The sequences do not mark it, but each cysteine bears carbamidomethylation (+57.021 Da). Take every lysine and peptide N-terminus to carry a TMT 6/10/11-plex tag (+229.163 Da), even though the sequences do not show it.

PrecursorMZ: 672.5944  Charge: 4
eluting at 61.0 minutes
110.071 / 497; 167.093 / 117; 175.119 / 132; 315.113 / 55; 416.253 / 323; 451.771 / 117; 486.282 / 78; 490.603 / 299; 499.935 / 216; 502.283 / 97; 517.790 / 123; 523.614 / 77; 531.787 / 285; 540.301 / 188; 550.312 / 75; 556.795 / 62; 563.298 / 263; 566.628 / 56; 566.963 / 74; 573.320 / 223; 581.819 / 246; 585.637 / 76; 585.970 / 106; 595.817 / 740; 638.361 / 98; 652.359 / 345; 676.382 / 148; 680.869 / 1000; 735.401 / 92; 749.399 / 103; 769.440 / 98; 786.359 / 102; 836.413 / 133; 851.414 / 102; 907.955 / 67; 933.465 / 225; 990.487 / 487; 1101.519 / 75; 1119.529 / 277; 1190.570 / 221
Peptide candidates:
1) KEDACQLGHAEGPCLGMVTR	99%
Molecular formula: C106[13C]8H189N31[15N]2O35S3; Precursor error: +3.3 ppm; Intensity explained: 74%; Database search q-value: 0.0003; Observed mass: 2686.348 Da
Matched peaks: 175.119 is y1, 563.298 is y5, 676.382 is y6, 836.413 is y7, 933.465 is y8, 990.487 is y9, 1119.529 is y10, 1190.570 is y11, 416.253 is b3^2+, 451.771 is b4^2+, 531.787 is b5^2+, 595.817 is b6^2+, 652.359 is b7^2+, 680.869 is b8^2+, 749.399 is b9^2+, 499.935 is b9^3+, 523.614 is b10^3+, 566.628 is b11^3+, 585.637 is b12^3+, 1101.519 is y10-H2O, 315.113 is int GPC, 110.071 is Imm-H, 566.963 is b11^3+ 13C, 585.970 is b12^3+ 13C

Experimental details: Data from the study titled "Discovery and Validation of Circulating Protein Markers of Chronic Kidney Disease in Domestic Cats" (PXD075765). The origin of the sample is Felis catus. Peptides were produced with trypsin as the protease. Data were collected on Orbitrap Fusion Lumos.